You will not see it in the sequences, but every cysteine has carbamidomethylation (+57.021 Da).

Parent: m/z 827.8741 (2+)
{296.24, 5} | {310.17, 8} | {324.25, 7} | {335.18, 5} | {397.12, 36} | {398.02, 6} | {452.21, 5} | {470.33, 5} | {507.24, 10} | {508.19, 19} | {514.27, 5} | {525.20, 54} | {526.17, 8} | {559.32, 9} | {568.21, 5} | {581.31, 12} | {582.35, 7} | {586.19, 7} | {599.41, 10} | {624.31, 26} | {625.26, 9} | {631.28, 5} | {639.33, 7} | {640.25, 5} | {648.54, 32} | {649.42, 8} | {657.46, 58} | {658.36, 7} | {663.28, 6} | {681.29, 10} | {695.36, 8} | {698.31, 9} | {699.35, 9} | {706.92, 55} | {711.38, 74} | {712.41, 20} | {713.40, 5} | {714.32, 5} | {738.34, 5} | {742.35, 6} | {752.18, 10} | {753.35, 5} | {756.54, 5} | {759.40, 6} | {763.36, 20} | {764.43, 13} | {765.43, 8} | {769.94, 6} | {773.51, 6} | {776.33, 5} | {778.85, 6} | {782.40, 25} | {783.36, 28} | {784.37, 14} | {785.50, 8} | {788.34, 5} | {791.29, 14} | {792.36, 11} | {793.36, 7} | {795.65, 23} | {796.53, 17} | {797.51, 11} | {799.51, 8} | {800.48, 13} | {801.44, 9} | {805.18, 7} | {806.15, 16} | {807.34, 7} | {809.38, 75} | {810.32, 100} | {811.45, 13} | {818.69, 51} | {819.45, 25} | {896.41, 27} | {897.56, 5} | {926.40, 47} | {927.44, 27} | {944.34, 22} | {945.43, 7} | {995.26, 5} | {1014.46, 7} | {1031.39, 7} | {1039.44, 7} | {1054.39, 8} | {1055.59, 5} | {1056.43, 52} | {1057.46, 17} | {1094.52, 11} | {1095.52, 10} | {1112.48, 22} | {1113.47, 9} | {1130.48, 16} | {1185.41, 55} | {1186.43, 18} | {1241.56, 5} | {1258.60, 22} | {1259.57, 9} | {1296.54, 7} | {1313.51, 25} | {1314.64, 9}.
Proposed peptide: ELVQECNASVQSM[Dioxidation]K - probable
Modified residues: dioxidation on M13
Chemical formula: C65H111N19O27S2
Precursor error: -0.1 ppm
Matched intensity: 58%
Bond coverage: 12 of 13
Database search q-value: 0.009
Neutral mass: 1653.734 Da
Marked peaks: y2+ (310.17), b3-H2O+ (324.25), y3+ (397.12), y3+ 13C (398.02), b4-H2O+ (452.21), b4+ (470.33), y4-H2O+ (507.24), y4-NH3+ (508.19), y4+ (525.20), y4+ 13C (526.17), b5-H2O+ (581.31), b5+ (599.41), y5+ (624.31), y5+ 13C (625.26), y11++ (657.46), y12++ (706.92), y6+ (711.38), y6+ 13C (712.41), b6-NH3+ (742.35), b6+ (759.40), y13++ (763.36), y7+ (782.40), prec-H2O++ (818.69), y8+ (896.41), y8+ 13C (897.56), b8-H2O+ (926.40), b8-H2O+ 13C (927.44), b8+ (944.34), b8+ 13C (945.43), b9-NH3+ (1014.46), b9+ (1031.39), y9-NH3+ (1039.44), y9+ (1056.43), y9+ 13C (1057.46), b10-H2O+ (1112.48), b10+ (1130.48), y10+ (1185.41), y10+ 13C (1186.43), b11-NH3+ (1241.56), b11+ (1258.60), b11+ 13C (1259.57), y11-NH3+ (1296.54), y11+ (1313.51), y11+ 13C (1314.64)

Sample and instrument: The sample: run type: standard; material: synthetic tryptic peptide pool. Instrument: Orbitrap Fusion ETD (fragmentation by CID). Fragment tolerance: 0.5 m/z. The peptides are synthetic standards.